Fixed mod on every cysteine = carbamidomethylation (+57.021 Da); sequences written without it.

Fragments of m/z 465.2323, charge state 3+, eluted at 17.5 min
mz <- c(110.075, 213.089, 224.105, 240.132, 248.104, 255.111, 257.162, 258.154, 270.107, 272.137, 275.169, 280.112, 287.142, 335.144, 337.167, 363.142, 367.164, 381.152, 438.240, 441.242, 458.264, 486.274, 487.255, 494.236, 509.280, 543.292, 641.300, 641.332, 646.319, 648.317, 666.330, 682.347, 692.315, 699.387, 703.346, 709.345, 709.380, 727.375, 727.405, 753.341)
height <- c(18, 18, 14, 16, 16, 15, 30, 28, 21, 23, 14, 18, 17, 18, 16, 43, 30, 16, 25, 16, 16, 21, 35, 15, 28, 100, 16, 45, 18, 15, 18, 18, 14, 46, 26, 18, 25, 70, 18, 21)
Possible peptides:
* ENHLTASPGPDQK 99%
Modifications: none
Formula: C58H92N18O22
Calculated monoisotopic mass: 1392.6634 Da
Bond coverage: 6 of 12
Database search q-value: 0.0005
Protein: Cordon-bleu protein-like 1 (Cobll1, Q3UMF0)
Residues: 660-672
Taxon: Mus musculus
Precursor neutral mass: 1392.675 Da
Stretches of unproven order: E1-H3, T5-A6, P8-G9, P10-D11, Q12-K13
Ions assigned:
257.16: y2-H2O
270.11: int. GPD
275.17: y2
363.14: b3-H2O
367.16: int. PGPD
381.15: b3
487.26: y4
494.24: b4
641.33: y6
648.32: b6-H2O
666.33: b6
753.34: b7

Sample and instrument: Sample origin: Mus musculus. Digestion of the proteins employed trypsin. Instrument used: TripleTOF 5600.